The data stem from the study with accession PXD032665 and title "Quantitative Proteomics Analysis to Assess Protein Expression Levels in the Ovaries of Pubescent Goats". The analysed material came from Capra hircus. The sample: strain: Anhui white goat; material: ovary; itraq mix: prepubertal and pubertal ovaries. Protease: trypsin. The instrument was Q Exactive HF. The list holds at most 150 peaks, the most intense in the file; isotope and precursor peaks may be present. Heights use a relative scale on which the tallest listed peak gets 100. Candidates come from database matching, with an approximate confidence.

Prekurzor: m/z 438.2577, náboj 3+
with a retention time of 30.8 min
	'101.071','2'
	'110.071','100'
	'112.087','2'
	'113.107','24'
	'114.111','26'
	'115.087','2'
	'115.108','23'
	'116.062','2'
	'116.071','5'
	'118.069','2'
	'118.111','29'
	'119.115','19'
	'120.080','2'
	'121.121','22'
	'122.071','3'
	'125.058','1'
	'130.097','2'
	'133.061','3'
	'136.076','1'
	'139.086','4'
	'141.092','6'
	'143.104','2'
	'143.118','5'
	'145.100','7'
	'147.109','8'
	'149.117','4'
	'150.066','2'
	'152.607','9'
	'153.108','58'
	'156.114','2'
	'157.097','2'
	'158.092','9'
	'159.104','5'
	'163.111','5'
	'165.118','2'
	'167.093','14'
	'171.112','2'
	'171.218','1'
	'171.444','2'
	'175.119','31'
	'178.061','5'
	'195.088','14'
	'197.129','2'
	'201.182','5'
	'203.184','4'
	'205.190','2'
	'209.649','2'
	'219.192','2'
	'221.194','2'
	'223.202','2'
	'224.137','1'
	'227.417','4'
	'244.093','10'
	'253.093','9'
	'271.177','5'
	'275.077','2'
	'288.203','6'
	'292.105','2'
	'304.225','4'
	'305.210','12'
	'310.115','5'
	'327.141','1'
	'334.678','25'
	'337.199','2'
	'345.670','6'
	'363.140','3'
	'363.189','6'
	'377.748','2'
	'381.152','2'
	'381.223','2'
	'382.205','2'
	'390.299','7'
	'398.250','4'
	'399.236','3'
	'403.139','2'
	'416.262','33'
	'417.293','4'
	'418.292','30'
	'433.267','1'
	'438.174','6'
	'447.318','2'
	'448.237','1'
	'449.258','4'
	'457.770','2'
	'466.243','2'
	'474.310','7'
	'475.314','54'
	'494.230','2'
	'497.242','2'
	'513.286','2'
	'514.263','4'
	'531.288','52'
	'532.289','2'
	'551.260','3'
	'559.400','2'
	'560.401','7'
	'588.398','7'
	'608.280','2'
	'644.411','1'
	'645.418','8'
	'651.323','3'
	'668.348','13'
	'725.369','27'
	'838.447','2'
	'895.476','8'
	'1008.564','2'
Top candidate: (itraq8)-LGLGHN(deam)QIR - 99%
Chemical formula: C50[13C]7H97N18[15N]O16
Monoisotopic mass: 1311.7566 Da
Intensity explained: 75%
Cleavages seen: 8 of 8
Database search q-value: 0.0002
Source protein: Biglycan (BGN, A0A452DTM3)
Taxon: Capra hircus
Neutral mass: 1311.751 Da
Order not shown by the fragments: none
Ion assignments:
mz,ion
110.071,imm(H)
475.314,b2
531.288,y4
416.262,y3
175.119,y1
418.292,b1
118.111,reporter ion
725.369,y6
114.111,reporter ion
334.678,y5^2+
113.107,reporter ion
115.108,reporter ion
121.121,reporter ion
119.115,reporter ion
167.093,GH-28 internal
195.088,GH internal
668.348,y5
305.210,tag ion
244.093,N(deam)Q internal
158.092,y1-17
253.093,HN(deam) internal
645.418,b4
895.476,y8
390.299,a1
560.401,a3
588.398,b3
438.174,GHN(deam)Q internal
288.203,y2
363.189,y6^2+
271.177,y2-17
310.115,GHN(deam) internal
143.118,GL-28 internal
514.263,y4-17
398.250,y3-18
449.258,b6^2+
399.236,y3-17
651.323,y5-17
838.447,y7
513.286,b7^2+
381.152,HN(deam)Q internal
112.087,imm(R-17)
447.318,a2
101.071,imm(Q)
532.289,y4 M+1
171.112,GL internal
448.237,y8^2+